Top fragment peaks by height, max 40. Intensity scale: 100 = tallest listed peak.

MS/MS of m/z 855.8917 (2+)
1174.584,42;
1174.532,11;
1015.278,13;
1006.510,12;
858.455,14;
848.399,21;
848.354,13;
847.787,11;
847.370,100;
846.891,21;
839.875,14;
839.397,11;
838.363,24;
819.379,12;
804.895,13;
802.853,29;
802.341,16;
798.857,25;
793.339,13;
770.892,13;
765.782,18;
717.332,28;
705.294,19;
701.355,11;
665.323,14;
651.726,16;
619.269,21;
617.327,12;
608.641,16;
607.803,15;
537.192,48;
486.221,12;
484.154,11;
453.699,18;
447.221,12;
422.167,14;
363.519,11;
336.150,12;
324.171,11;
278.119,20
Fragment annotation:
- 447.221: y4
- 665.323: y6 +FA
- 1006.510: y10
- 1174.584: y12 +PA
- 717.332: y15^2 +GSD
- 798.857: y16^2 +Y
- 278.119: b2 +NY
- 422.167: b4 +GS
- 537.192: b5 +D
- 705.294: b7 +PA
- 846.891: precursor-18^2
- 847.370: precursor-17^2
Rank 1: NYGSDPAGGNLFAGNEK (prob. 85%) / something unlisted (prob. 15%)
PTMs: none | Chemical formula: C73H107N21O27 | Calculated mass: 1709.7645 Da | Error: +2.5 ppm | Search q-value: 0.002 | Source protein: Keratin, type I cytoskeletal 20 (KRT20, F1MPK1) | Taxon: Bos taurus | Precursor neutral mass: 1709.769 Da | Cleavage: one end was not made by the enzyme

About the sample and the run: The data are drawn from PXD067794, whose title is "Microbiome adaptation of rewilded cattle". Biological source: Bos taurus. Recorded for this sample: material: feces; setting: rewilded free-ranging herd, forest and coastal foraging; extract: microbial cell protein, in-gel tryptic digest. The proteins were cleaved with trypsin. The mass spectrometer was timsTOF Pro.